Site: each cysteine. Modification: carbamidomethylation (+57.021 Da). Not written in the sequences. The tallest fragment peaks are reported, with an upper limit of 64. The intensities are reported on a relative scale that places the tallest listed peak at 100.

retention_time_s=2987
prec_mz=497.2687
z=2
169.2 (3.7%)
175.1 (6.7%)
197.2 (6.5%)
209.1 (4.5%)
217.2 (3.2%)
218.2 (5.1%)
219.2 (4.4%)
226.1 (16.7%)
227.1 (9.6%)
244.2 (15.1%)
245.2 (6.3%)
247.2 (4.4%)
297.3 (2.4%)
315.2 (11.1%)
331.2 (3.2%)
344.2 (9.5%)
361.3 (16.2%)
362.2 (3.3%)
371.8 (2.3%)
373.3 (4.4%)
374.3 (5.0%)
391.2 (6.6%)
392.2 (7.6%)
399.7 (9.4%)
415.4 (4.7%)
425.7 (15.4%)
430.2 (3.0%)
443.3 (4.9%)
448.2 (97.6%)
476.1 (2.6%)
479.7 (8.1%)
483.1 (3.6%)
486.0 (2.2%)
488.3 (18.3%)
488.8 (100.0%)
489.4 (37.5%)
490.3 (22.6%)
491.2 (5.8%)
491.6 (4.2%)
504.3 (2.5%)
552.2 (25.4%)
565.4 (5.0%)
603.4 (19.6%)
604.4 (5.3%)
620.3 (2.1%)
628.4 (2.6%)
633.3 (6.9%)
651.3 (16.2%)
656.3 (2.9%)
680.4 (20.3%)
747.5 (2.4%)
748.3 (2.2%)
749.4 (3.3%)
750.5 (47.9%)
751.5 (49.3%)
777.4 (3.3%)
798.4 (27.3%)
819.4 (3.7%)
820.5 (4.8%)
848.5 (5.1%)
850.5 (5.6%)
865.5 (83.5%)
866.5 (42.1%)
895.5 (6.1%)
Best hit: KDFLESVR, probability 99%
Modified residues: none
Chemical formula: C44H72N12O14
Calculated mass: 992.5291 Da
Protein: Uncharacterized protein (AB1Y20_013387, A0AB34IGJ4)
Taxon: Prymnesium parvum
Neutral mass: 992.523 Da
Assignments: 175.1 = y1, 226.1 = b2-H2O, 244.2 = b2, 344.2 = y3-NH3, 361.3 = y3, 362.2 = y3 M+1, 373.3 = b3-H2O, 374.3 = b3-NH3, 391.2 = b3, 488.3 = prec-H2O^2+, 490.3 = y4, 491.2 = y4 M+1, 504.3 = b4, 603.4 = y5, 604.4 = y5 M+1, 633.3 = b5, 750.5 = y6, 819.4 = b7, 848.5 = y7-NH3, 865.5 = y7, 866.5 = y7 M+1

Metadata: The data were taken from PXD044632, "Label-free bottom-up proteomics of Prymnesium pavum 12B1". The sample is from Prymnesium parvum. Proteolysis: trypsin. Instrument used: Orbitrap Fusion. Fragmentation used: CID. MS2 resolution: low (0.5 m/z tolerance).